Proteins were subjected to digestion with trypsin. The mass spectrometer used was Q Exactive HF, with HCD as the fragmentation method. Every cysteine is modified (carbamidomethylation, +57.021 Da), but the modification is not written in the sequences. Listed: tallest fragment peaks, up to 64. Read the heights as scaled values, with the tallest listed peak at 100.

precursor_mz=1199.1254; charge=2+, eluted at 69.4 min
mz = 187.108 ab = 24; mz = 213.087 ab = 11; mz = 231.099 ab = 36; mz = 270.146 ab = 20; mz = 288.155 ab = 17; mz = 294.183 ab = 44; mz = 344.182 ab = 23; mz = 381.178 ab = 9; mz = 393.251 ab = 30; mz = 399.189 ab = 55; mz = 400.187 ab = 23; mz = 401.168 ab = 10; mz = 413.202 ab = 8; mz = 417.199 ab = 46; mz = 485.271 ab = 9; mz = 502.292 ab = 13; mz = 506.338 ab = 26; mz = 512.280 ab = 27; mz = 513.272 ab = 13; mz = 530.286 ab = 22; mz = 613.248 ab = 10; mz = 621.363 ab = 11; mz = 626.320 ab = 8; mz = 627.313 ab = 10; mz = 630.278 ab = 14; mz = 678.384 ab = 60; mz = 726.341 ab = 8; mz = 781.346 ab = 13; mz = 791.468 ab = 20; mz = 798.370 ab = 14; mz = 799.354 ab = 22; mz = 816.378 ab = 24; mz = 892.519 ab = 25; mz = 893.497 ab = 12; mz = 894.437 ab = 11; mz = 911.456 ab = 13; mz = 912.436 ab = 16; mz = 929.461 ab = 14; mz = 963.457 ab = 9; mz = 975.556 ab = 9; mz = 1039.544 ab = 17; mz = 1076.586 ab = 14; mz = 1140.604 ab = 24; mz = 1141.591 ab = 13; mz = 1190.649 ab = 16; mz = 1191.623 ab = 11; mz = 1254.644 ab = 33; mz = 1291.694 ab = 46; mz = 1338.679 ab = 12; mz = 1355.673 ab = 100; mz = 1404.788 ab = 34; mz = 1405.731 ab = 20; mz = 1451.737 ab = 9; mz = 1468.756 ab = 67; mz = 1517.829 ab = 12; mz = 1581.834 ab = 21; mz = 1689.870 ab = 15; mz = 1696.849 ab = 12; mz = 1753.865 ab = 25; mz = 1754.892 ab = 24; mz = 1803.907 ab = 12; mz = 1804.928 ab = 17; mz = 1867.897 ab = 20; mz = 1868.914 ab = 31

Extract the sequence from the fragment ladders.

The precursor at m/z 1199.1254 with charge 2+ has a neutral mass of 2396.236 Da.

y series, read from the C-terminus, starting from water plus a proton (19.018):
y2 294.183: +275.165 = a gap that could be F + K
y3 393.251: +99.068 = V
y4 506.338: +113.087 = L/I
y5 621.363: +115.025 = D
y6 678.384: +57.021 = G
y7 791.468: +113.084 = L/I
y8 892.519: +101.051 = T
y9 1039.544: +147.025 = M(+15.99)
y10 1140.604: +101.060 = T
y11 1254.644: +114.040 = N
y12 1355.673: +101.029 = T
y13 1468.756: +113.083 = L/I
Between the last y ion and the whole peptide (MH+): 928.49 = residues left unassigned

b series | from N-terminus | start H+ (1.007):
b2 187.108: +186.101 = a gap that could be S + V
b3 288.155: +101.047 = T
b4 417.199: +129.044 = E
b5 530.286: +113.087 = L/I
b? 816.378: +286.092 = residues left unassigned
b? 929.461: +113.083 = L/I

Together the steps give <gap 186.101>TEL<gap 286.092>LLTNTM[Oxidation]TLGDLV<gap 275.165>, with each open stretch written as its mass. Any L could be I.

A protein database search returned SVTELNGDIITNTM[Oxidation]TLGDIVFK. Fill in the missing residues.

186.101: SV, 186.100 by calculation
286.092: NGD, 286.091 by calculation
275.165: FK, 275.163 by calculation
The peptide's calculated mass is 2396.214 Da.

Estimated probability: 0.99
Matched peaks: 187.108 -> b2, 213.087 -> int TE-H2O, 231.099 -> int TE, 270.146 -> b3-H2O, 288.155 -> b3, 294.183 -> y2, 344.182 -> int TEL, 393.251 -> y3, 399.189 -> b4-H2O, 400.187 -> int LNGD, 417.199 -> b4, 502.292 -> a5, 506.338 -> y4, 512.280 -> b5-H2O, 530.286 -> b5, 621.363 -> y5, 626.320 -> b6-H2O, 678.384 -> y6, 791.468 -> y7, 798.370 -> b8-H2O, 799.354 -> b8-NH3, 816.378 -> b8, 892.519 -> y8, 911.456 -> b9-H2O, 912.436 -> b9-NH3, 929.461 -> b9, 975.556 -> y9-CH4SO, 1039.544 -> y9, 1140.604 -> y10, 1190.649 -> y11-CH4SO, 1254.644 -> y11, 1291.694 -> y12-CH4SO, 1338.679 -> y12-NH3, 1355.673 -> y12, 1451.737 -> y13-NH3, 1468.756 -> y13